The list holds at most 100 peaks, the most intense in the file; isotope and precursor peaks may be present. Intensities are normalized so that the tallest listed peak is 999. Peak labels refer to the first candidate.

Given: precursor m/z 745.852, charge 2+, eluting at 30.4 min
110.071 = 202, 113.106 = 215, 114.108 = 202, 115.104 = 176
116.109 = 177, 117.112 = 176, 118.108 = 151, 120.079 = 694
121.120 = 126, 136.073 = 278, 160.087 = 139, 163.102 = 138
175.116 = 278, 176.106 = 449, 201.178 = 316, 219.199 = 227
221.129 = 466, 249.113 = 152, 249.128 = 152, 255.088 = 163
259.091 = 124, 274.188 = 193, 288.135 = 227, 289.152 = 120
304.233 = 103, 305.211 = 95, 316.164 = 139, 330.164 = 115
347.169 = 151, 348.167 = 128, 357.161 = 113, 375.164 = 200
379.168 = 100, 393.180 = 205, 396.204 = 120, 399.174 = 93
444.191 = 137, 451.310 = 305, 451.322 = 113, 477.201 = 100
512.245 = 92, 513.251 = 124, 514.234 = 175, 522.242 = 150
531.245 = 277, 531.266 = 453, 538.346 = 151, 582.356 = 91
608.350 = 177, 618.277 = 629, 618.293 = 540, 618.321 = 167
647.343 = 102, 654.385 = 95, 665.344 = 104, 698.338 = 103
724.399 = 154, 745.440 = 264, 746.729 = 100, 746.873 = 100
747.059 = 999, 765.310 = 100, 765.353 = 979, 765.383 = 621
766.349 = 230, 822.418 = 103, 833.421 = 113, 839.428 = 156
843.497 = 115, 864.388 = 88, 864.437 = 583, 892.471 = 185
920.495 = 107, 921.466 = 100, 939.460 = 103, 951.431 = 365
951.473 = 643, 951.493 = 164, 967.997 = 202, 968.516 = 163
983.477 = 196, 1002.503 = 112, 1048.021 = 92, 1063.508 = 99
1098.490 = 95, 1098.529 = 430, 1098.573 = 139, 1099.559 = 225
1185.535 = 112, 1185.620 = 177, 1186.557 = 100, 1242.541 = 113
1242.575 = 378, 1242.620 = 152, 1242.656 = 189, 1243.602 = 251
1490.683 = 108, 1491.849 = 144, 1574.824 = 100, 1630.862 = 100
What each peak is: 113.106 (reporter) | 114.108 (reporter) | 115.104 (reporter) | 116.109 (reporter) | 117.112 (reporter) | 118.108 (reporter) | 121.120 (reporter) | 175.116 (y1) | 221.129 (a2) | 249.128 (b2) | 288.135 (b3-18) | 347.169 (y3) | 375.164 (b4-18) | 393.180 (b4) | 513.251 (y5-18) | 514.234 (y5-17) | 522.242 (b5-18) | 531.245 (y5) | 618.277 (y6) | 765.353 (y7) | 766.349 (y7 isotope) | 864.437 (y8) | 1098.529 (y10) | 1185.535 (y11) | 1242.575 (y12) | 1490.683 (parent)
ID: FTGSFSVFSPSGDR [confident]
Formula: C67H95N17O22; Calculated monoisotopic mass: 1489.6838 Da; Explained intensity: 33%; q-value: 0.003

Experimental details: Species: Arachis hypogaea. Recorded for this sample: run type: fraction series; material: shell; extract: high-pH reversed-phase peptide fraction; itraq channels: mixed treatment conditions. Digest: trypsin. Data were collected on TripleTOF 5600.